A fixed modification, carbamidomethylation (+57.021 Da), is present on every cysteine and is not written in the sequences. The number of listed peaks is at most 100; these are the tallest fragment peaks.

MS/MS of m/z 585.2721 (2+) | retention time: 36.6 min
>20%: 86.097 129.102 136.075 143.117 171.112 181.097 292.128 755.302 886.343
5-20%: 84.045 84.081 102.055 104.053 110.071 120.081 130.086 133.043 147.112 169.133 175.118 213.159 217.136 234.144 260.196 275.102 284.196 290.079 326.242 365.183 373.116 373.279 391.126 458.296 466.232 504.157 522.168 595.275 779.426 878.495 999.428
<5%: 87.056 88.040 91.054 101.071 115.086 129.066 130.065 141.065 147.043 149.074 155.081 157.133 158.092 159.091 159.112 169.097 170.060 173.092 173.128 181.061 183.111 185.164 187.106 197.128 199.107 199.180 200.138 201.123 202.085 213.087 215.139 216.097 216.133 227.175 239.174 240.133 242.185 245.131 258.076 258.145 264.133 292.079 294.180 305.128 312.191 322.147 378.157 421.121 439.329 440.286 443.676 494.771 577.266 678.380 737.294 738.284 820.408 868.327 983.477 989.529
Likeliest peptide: GILMCETMSK (high)
Error: +0.5 ppm
Explained intensity: 54%
Protein's organism: Phaeodactylum tricornutum
Observed mass: 1168.530 Da
Residues the ladder does not order: G1-I2
Fragment assignments:
84.05	immonium E-H2O
84.08	immonium K-NH3
86.10	immonium L/I
102.06	immonium E
104.05	immonium M
129.10	y1-H2O
130.09	y1-NH3
133.04	immonium C(cam)
143.12	a2
147.11	y1
171.11	b2
199.18	IL-CO internal
216.13	y2-H2O
217.14	LM-CO internal
227.18	IL internal
234.14	y2
245.13	LM internal
284.20	b3
290.08	CE internal
292.08	MC internal
365.18	y3
373.12	CET-H2O internal
378.16	y6++
391.13	CET internal
421.12	MCE internal
443.68	y7++
466.23	y4
522.17	MCET internal
577.27	y5-H2O
595.28	y5
737.29	y6-H2O
738.28	y6-NH3
755.30	y6
868.33	y7-H2O
886.34	y7
999.43	y8

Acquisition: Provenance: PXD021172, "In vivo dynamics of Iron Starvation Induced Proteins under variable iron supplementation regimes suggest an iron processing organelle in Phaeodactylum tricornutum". Sample from Phaeodactylum tricornutum. Experimental condition: material: cells. Digestion enzyme: trypsin. Spectra from Q Exactive Plus.